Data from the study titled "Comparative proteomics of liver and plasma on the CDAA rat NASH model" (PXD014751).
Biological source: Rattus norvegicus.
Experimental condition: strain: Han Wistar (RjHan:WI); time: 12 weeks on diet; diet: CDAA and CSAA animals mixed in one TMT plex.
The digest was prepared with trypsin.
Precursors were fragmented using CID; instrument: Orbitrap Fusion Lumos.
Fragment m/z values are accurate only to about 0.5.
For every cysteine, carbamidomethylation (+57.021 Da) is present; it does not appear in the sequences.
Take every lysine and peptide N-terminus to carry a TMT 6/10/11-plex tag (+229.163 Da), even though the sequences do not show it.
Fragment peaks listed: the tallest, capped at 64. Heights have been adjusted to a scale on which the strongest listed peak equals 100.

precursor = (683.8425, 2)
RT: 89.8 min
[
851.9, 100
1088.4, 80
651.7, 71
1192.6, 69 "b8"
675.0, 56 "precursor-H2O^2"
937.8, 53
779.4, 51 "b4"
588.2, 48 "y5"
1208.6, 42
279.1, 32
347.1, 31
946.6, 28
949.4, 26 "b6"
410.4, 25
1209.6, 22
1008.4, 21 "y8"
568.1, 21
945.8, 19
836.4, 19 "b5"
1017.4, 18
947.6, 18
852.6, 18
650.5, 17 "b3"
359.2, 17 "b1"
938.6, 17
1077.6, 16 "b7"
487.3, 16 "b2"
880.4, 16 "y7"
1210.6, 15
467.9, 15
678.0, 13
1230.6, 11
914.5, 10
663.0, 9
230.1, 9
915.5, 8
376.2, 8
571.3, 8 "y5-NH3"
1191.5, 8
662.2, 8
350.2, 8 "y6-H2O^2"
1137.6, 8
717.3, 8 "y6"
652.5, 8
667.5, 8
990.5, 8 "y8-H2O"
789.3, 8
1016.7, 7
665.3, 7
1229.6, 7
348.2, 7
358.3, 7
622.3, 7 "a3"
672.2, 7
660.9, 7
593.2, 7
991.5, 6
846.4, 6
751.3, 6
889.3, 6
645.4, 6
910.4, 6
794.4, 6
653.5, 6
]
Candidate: EQYEGLQDR
Probability: 0.99
Alternatives: none close
PTMs: only the fixed ones
Molecular formula: C55[13C]4H92N15[15N]O21
Calculated monoisotopic mass: 1365.6727 Da
Share of listed intensity explained: 33%
Bond coverage: 8 of 8
Source protein: Microtubule-actin cross-linking factor 1 (Macf1, D3ZHV2)
Residues: 1641-1649
Species: Rattus norvegicus
Order not fixed by the main ion series: none